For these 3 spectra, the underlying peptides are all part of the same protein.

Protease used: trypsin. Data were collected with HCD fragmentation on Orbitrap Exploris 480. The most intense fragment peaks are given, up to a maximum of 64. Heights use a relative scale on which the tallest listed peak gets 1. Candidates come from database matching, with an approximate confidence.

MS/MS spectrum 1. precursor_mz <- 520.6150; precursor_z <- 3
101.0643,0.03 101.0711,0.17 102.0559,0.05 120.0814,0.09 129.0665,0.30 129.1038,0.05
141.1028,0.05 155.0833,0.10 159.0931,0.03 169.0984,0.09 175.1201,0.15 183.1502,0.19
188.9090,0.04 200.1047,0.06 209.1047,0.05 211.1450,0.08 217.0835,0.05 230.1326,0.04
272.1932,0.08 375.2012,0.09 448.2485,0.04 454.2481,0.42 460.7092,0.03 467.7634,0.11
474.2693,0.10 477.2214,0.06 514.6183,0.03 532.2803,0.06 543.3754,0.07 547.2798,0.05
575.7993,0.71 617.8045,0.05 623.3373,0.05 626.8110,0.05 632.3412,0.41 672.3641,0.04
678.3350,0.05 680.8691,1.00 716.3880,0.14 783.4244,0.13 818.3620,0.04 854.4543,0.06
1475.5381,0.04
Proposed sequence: GAAPLSEFEDVLRR, probability 0.99
Interpreted peaks: [(101.0711, "a2"), (102.0559, "E immonium"), (120.0814, "F immonium"), (129.0665, "b2"), (141.1028, "int. AP-CO"), (169.0984, "int. AP"), (175.1201, "y1"), (183.1502, "int. PL-CO"), (200.1047, "b3"), (211.1450, "int. PL"), (217.0835, "int. SE"), (272.1932, "y4^2+"), (454.2481, "y11^3+"), (467.7634, "y7^2+"), (532.2803, "y8^2+"), (543.3754, "y4"), (575.7993, "y9^2+"), (623.3373, "y10-H2O^2+"), (632.3412, "y10^2+"), (680.8691, "y11^2+"), (716.3880, "y12^2+")]

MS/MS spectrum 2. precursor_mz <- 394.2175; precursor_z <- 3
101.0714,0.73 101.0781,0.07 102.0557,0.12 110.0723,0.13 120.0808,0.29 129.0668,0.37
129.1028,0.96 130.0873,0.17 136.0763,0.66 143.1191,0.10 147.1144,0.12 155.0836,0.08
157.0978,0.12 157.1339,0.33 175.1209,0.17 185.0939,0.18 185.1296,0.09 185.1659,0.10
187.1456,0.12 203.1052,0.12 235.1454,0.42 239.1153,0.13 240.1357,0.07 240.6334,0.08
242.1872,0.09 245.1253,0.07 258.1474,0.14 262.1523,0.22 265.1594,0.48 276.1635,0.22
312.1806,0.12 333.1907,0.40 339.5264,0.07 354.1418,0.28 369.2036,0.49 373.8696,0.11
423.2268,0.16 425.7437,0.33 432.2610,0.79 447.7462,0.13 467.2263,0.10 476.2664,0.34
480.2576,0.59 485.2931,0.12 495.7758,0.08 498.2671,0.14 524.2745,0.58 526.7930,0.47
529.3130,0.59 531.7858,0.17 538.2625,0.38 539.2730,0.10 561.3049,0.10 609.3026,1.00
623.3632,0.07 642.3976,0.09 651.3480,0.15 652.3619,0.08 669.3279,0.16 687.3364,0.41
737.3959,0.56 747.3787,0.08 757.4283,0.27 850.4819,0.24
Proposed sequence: GATTLKEFASR, probability 0.99
Interpreted peaks: [(101.0714, "a2"), (102.0557, "E immonium"), (120.0808, "F immonium"), (129.0668, "b2"), (175.1209, "y1"), (240.6334, "y4^2+"), (245.1253, "y2-NH3"), (262.1523, "y2"), (333.1907, "y3"), (369.2036, "y6^2+"), (425.7437, "y7^2+"), (476.2664, "y8^2+"), (480.2576, "y4"), (526.7930, "y9^2+"), (609.3026, "y5"), (737.3959, "y6"), (850.4819, "y7")]

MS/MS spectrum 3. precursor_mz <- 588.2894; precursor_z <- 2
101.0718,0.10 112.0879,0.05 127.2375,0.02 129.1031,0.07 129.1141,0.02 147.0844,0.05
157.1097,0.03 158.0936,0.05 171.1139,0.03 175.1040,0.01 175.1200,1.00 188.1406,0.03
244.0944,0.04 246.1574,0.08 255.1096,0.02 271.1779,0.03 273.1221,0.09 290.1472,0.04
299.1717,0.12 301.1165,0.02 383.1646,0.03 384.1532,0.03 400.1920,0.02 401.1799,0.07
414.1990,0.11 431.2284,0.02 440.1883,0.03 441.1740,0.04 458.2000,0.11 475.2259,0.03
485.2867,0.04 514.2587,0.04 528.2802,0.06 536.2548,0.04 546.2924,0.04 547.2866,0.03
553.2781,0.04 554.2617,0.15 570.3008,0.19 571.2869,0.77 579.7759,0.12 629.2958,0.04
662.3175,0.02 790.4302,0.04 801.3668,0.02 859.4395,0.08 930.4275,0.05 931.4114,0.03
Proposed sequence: RIEDDTAEAR, probability 0.99
Interpreted peaks: [(112.0879, "R-NH3 immonium"), (129.1141, "a1"), (157.1097, "y1-H2O"), (158.0936, "y1-NH3"), (175.1200, "y1"), (246.1574, "y2"), (514.2587, "b4"), (547.2866, "y5"), (579.7759, "p-NH3^2+"), (629.2958, "b5"), (662.3175, "y6"), (801.3668, "b7"), (930.4275, "b8")]

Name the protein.
Disulfide bond formation protein DsbA (C3Y92_17285, A0A4P6HRN0, Solidesulfovibrio carbinolicus).

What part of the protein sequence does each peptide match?
GATTLKEFASR (111-121), RIEDDTAEAR (205-214), GAAPLSEFEDVLRR (233-246).

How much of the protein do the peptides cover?
They cover 13% of the protein, 35 of its 265 residues.